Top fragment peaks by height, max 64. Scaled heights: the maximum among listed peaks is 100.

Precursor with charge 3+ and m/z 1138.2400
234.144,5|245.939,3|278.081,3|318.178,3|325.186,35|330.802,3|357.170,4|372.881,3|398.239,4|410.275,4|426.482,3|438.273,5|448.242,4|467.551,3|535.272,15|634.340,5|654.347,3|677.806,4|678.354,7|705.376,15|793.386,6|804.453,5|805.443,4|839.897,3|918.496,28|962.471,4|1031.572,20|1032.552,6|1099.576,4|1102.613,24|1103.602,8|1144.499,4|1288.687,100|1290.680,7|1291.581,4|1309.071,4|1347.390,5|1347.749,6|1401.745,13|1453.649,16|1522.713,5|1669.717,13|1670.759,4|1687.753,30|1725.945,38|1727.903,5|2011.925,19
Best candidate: ELNIHAN(+0.98)GLDM(+15.99)EVSFPNLIWALNVAVSDVSK 98%
Mods: deamidation on N7 and oxidation on M11
Mass error: -1.1 ppm
Bond coverage: 17 of 30
Protein: Uncharacterized protein (SMACR_05542, A0A8S9A1P9)
Position in protein: 184-214
Neutral mass: 3411.698 Da
Residues whose order the peaks leave open: E1-N3, I4-A6, G8-E12, S14-F15, P16-L18, D28-V29, S30-K31
Annotated peaks: 234.14 = y2, 448.24 = y4, 535.27 = y5, 634.34 = y6, 705.38 = y7, 804.45 = y8, 918.50 = y9, 1031.57 = y10, 1102.61 = y11, 1288.69 = y12, 1725.95 = y16, 357.17 = b3, 678.35 = b6, 793.39 = b7, 677.81 = b12++, 1453.65 = b13, 1687.75 = b15, 2011.93 = b18, 1522.71 = b14-H2O, 1670.76 = b15-NH3, 325.19 = PNL internal, 398.24 = ALNV internal, 438.27 = PNLI internal

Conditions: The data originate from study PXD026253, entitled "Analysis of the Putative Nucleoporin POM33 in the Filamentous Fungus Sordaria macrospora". The sample was sourced from Sordaria macrospora. Experimental condition: material: mycelium; medium: biomalt maize medium (BMM), liquid; time: 3 days growth; extract: anti-TagRFP-T pulldown, in-gel tryptic digest. Digestion was done with trypsin. The instrument used was Q Exactive HF. These are deconvoluted peaks, so an ion of higher charge, the precursor included, can appear at its 1+ m/z.